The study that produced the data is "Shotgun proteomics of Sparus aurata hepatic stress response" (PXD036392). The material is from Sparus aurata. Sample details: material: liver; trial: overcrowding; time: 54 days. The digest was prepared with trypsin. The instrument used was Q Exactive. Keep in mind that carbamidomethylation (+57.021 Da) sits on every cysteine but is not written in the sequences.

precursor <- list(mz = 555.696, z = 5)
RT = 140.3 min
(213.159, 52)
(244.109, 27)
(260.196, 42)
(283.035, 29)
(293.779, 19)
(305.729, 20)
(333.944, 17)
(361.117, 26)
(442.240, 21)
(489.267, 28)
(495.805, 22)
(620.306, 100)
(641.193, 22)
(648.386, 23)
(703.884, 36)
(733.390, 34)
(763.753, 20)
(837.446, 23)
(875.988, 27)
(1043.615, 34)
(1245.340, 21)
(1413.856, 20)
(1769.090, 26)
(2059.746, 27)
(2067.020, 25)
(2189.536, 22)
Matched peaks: {"213.16": "b2", "260.20": "y2", "361.12": "internal-MND", "489.27": "y4", "620.31": "y5", "733.39": "y6"}
ID: VLAAGGRPIIGHLHPEMYEIMNDIK (0.60)
Precursor neutral mass: 2773.444 Da